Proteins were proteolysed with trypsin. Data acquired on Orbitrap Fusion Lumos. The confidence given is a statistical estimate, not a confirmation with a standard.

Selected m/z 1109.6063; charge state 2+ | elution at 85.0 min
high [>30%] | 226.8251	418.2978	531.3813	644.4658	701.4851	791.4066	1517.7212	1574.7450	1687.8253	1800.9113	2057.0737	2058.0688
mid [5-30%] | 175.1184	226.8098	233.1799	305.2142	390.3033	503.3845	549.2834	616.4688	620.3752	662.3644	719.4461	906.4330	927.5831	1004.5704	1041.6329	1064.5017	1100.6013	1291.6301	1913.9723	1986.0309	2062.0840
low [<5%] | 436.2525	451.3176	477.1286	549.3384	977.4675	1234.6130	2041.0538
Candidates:
  [TMTpro]-LLIGPEGGLSADEIAMTAR (confidence 0.99)
Mods: a TMTpro tag on the N-terminus
Matched intensity: 74%
Observed mass: 2217.198 Da
Residues whose order the peaks leave open: P5-E6, A15-A18
Peaks accounted for: {"1574.7450": "y16+", "531.3813": "b2+", "418.2978": "b1+", "644.4658": "b3+", "791.4066": "y7+", "1687.8253": "y17+", "1517.7212": "y15+", "701.4851": "b4+", "1800.9113": "y18+", "390.3033": "a1+", "1291.6301": "y13+", "662.3644": "y6+", "305.2142": "tag ion", "1064.5017": "y10+", "927.5831": "b6+", "1100.6013": "precursor-H2O++", "175.1184": "y1+", "503.3845": "a2+", "549.2834": "y5+", "616.4688": "a3+", "906.4330": "y8+", "1041.6329": "b8+", "977.4675": "y9+", "1234.6130": "y12+"}